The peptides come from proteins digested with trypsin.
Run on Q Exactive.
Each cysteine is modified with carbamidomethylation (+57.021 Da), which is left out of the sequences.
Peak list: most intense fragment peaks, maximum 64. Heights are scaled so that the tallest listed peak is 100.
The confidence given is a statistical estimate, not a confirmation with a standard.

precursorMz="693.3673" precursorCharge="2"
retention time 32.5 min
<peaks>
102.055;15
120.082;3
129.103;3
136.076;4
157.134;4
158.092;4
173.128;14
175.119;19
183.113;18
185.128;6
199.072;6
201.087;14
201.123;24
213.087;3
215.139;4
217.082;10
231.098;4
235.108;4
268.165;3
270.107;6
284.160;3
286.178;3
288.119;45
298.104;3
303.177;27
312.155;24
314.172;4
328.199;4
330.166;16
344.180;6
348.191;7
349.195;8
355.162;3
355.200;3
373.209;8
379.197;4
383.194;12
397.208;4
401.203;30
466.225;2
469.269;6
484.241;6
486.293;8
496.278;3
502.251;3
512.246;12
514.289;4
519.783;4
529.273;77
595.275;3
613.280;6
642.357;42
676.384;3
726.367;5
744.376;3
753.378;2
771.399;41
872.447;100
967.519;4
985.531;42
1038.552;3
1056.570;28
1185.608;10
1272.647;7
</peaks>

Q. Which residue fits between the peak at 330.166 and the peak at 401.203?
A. Gap: 71.037 | Match: alanine (A) | Residue mass: 71.037

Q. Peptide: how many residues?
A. 12 residues.

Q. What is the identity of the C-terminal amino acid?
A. R, arginine.

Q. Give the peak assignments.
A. y1+ (175.12), y2+ (303.18), y4+ (529.27), y5+ (642.36), y6+ (771.40), y7+ (872.45), y8+ (985.53), y9+ (1056.57), y10+ (1185.61), y11+ (1272.65), b2+ (201.12), b3+ (330.17), b4+ (401.20), b5+ (514.29), b7+ (744.38), y1-NH3+ (158.09), y4-NH3+ (512.25), y8-H2O+ (967.52), y9-H2O+ (1038.55), y9-H2O++ (519.78), b2-H2O+ (183.11), b3-H2O+ (312.16), b4-H2O+ (383.19), b5-H2O+ (496.28), b7-H2O+ (726.37), a2+ (173.13), a4+ (373.21), a5+ (486.29), internal-AL-CO (157.13), internal-AL (185.13), internal-SE-H2O (199.07), internal-EA (201.09), internal-TE-H2O (213.09), internal-LT (215.14), internal-SE (217.08), internal-TE (231.10), internal-ALT-H2O (268.17), internal-SEA-H2O (270.11), internal-ALT (286.18), internal-SEA (288.12), internal-EAL (314.17), internal-LTE (344.18), internal-PEQ (355.16), imm E (102.06)

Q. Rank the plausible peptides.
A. LSEALTELPEQR
Probability correct: 0.99
Alternative assignments: -

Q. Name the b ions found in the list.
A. b2, b3, b4, b5 and b7.

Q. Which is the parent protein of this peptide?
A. PilO (pilO, Q306N4), residues 81 to 92.

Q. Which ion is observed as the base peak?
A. m/z: 872.447 | Ion: y7+ | Description: the last 7 residues (TELPEQR), charge 1+

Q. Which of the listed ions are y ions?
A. y1, y2, y4, y5, y6, y7, y8, y9, y10 and y11.